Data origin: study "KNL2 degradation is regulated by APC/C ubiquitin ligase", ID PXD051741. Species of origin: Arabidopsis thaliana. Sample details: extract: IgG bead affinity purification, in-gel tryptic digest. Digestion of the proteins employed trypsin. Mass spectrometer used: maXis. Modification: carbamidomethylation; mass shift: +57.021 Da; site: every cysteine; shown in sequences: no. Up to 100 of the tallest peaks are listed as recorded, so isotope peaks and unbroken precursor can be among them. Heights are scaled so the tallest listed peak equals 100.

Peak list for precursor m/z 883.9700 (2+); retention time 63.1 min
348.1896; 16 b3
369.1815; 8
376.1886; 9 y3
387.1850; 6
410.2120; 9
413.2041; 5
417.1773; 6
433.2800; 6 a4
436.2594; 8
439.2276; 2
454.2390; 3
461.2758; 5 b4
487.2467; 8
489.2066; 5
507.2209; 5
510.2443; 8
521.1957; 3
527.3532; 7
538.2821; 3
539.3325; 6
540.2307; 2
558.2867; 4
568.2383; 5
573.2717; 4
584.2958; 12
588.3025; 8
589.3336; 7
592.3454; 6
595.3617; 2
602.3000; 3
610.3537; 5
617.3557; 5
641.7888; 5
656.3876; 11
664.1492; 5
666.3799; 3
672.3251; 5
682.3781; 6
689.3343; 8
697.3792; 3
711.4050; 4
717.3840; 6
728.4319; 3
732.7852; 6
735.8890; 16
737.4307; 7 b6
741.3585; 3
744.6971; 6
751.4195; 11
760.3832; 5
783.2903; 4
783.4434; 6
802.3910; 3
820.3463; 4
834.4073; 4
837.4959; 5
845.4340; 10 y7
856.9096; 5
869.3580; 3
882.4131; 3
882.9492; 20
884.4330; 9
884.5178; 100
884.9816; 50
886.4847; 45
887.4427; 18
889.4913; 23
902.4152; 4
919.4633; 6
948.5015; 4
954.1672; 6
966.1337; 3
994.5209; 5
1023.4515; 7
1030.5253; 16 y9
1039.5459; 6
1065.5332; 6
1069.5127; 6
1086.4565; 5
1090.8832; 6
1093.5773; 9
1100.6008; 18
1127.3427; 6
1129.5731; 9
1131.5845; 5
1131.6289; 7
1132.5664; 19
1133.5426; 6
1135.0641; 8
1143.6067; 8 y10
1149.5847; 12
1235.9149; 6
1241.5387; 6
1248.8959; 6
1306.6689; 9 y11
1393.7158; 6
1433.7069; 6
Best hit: LAYLYLANDILQNSR
Confidence: 90%
Also possible: n/a
Mods: none
Elemental formula: C80H127N21O24
Monoisotopic mass: 1765.9363 Da
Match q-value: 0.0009
Order not shown by the fragments: L1-Y3, A7-N8, D9-Q12, N13-R15